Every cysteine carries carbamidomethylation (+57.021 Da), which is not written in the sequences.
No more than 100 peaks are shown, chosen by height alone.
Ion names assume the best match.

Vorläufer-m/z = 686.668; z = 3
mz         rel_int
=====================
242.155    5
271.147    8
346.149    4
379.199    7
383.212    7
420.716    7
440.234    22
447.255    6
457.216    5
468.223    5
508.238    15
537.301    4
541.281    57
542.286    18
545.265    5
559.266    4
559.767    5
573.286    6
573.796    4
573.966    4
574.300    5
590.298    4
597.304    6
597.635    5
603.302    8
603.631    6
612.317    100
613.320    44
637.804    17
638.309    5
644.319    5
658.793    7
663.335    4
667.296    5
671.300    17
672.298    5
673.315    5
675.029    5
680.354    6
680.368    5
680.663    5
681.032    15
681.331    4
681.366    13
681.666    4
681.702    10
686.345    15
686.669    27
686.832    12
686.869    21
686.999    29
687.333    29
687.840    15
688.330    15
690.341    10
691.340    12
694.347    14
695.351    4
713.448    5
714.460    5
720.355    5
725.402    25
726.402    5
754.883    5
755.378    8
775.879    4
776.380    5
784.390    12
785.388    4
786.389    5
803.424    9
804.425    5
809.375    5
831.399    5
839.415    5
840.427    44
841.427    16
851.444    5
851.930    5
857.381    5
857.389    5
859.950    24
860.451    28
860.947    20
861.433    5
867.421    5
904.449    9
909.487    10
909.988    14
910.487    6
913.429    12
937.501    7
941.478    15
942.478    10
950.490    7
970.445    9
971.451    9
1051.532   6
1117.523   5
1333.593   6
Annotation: 383.212 [y3] | 440.234 [y4] | 541.281 [y5] | 271.147 [y5^2] | 612.317 [y6] | 725.402 [y7] | 840.427 [y8] | 420.716 [y8^2] | 941.478 [y9] | 573.286 [y11^2] | 637.804 [y12^2] | 694.347 [y13^2] | 775.879 [y14^2] | 904.449 [y16^2] | 603.302 [y16^3] | 379.199 [b3] | 508.238 [b4] | 671.300 [b5] | 784.390 [b6] | 913.429 [b7] | 457.216 [b7^2] | 970.445 [b8] | 1117.523 [b9] | 559.266 [b9^2] | 1333.593 [b11] | 667.296 [b11^2] | 831.399 [y15-18^2] | 658.793 [b11-17^2] | 680.663 [precursor-18^3] | 686.669 [precursor^3] | 542.286 [y5 M+1] | 559.767 [b9^2 M+1] | 603.631 [y16^3 M+1] | 613.320 [y6 M+1] | 638.309 [y12^2 M+1] | 672.298 [b5 M+1] | 686.999 [precursor^3 M+1] | 687.333 [precursor^3 M+2] | 726.402 [y7 M+1] | 776.380 [y14^2 M+1] | 785.388 [b6 M+1] | 841.427 [y8 M+1] | 942.478 [y9 M+1] | 971.451 [b8 M+1]
Peptide: SYKEYLEGFTDIATGHAR 99%
Modified residues: none
Theoretical neutral mass: 2056.9854 Da
Explained intensity: 60%
Cleavages seen: 14 of 17
Neutral mass: 2056.982 Da
Stretches of unproven order: S1-Y2, H16-R18

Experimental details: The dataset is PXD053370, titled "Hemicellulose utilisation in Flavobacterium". The sample derives from Flavobacterium sp. F52. Recorded for this sample: strain: DSM2064 (UW101); material: whole cells; medium: minimal A medium with xyloglucan. The peptides result from digestion with trypsin. Measurements were performed with Orbitrap Fusion as the instrument.